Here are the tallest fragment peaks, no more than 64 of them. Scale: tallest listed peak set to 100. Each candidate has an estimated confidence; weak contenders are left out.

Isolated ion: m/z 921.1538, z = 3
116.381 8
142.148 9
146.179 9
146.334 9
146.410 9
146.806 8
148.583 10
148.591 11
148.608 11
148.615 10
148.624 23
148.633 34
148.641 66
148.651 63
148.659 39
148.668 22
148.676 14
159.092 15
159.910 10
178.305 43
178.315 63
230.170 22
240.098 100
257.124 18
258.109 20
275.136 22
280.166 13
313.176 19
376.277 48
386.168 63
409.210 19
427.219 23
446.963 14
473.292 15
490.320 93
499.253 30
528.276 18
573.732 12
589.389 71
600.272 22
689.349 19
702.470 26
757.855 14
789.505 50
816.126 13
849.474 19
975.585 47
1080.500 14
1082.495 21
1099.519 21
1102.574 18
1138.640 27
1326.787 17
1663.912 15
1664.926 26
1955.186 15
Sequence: [+42.0106]-SQQISGNNNIPLSEVYWSLVNK[+229.1629]
Est. probability: 99%
Other contenders: none found
Elemental formula: C120[13C]4H194N31[15N]O39; Mass error: +4.0 ppm; Matched intensity: 47%; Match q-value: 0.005; Measured neutral mass: 2760.440 Da
Fragment matches: 240.098 is b2-H2O; 490.320 is y2; 589.389 is y3; 386.168 is b3; 789.505 is y5; 376.277 is y1; 975.585 is y6; 499.253 is b4; 1138.640 is y7; 702.470 is y4; 427.219 is int(PLSE); 230.170 is cleaved tag; 258.109 is b2; 689.349 is int(PLSEVY); 257.124 is int(QQ); 159.092 is immonium W; 473.292 is y2-NH3; 1080.500 is b10-H2O

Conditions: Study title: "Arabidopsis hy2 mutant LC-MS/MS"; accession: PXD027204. Species sampled: Arabidopsis thaliana. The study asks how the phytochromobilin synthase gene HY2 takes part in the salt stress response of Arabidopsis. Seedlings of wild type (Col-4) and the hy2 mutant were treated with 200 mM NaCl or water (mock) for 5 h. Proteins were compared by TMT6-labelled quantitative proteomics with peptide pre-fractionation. Conditions of this sample: strain: Col-4; material: seedlings; genotype: wild type; medium: half-strength Murashige and Skoog, 1% sucrose, agar; fraction: 5. Digestion enzyme: trypsin. Fragmentation: HCD; instrument: Orbitrap Fusion Lumos.